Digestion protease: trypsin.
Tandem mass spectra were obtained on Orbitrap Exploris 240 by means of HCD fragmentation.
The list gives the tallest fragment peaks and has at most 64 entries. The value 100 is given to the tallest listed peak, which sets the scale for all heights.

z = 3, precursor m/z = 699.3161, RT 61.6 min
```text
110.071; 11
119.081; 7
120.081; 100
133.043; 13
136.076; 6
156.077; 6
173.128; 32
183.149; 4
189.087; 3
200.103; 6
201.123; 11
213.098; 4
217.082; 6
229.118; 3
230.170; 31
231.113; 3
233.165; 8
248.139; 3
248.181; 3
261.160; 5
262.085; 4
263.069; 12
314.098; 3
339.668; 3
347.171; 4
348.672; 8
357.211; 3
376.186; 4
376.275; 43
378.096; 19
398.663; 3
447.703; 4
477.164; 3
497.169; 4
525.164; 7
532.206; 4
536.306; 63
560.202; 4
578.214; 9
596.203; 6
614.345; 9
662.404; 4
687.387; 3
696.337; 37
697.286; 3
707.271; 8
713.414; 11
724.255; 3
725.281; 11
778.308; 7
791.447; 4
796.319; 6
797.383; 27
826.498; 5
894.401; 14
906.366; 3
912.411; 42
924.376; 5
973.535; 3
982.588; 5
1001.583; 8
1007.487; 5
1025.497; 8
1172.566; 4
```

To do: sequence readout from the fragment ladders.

With a charge of 3+, the precursor at m/z 699.3161 amounts to 2094.926 Da as a neutral molecule.

y series read C-terminus first; origin at water plus a proton (19.018):
y1 376.275: +357.257 = K(+229.16)
y2 536.306: +160.031 = C(+57.02)
y3 696.337: +160.031 = C(+57.02)
y4 797.383: +101.046 = T
y5 912.411: +115.028 = D
y6 1025.497: +113.086 = L/I
y7 1172.566: +147.069 = F
Gap from the last y ion to MH+: 923.37 = a stretch that the mass alone does not identify

b ladder, starting at 1.007 for a proton, read from the N-terminus:
b2 201.123: +200.116 = perhaps L/I + S, or T + V (order unknown)
b? 578.214: +377.091 = a stretch that the mass alone does not identify
b? 725.281: +147.067 = F
b? 796.319: +71.038 = A
b? 924.376: +128.057 = Q

Partial sequence: <200.116><377.091>FAQFLDTC[Carbamidomethyl]C[Carbamidomethyl]K[TMT6plex]. Leu and Ile weigh the same, so both are written L.

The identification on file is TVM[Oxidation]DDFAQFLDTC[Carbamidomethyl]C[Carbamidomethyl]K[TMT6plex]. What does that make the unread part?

- TV: calculated 200.116, observed 200.116
- M[Oxidation]DD: calculated 377.089, observed 377.091
Calculated mass 2094.926 Da; observed 2094.926 Da.

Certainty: 0.99
Labelled peaks:
- 376.275: y1 +K[TMT6plex]
- 536.306: y2 +C[Carbamidomethyl]
- 696.337: y3 +C[Carbamidomethyl]
- 348.672: y3(2+)
- 797.383: y4 +T
- 912.411: y5 +D
- 1025.497: y6 +L
- 1172.566: y7 +F
- 201.123: b2 +TV
- 578.214: b5 +M[Oxidation]DD
- 725.281: b6 +F
- 796.319: b7 +A
- 924.376: b8 +Q
- 894.401: y5-H2O
- 447.703: y5-H2O(2+)
- 1007.487: y6-H2O
- 560.202: b5-H2O
- 707.271: b6-H2O
- 778.308: b7-H2O
- 906.366: b8-H2O
- 173.128: a2
- 697.286: a6
- 189.087: DT-CO internal
- 200.103: AQ internal
- 217.082: DT internal
- 229.118: LD internal
- 233.165: FL-CO internal
- 261.160: FL internal
- 262.085: TC[Carbamidomethyl] internal
- 263.069: M[Oxidation]D internal
- 347.171: FAQ internal
- 376.186: FLD internal
- 378.096: M[Oxidation]DD internal
- 477.164: VM[Oxidation]DD internal
- 525.164: M[Oxidation]DDF internal
- 120.081: imm F
- 133.043: imm C(cam)
- 230.170: cleaved tag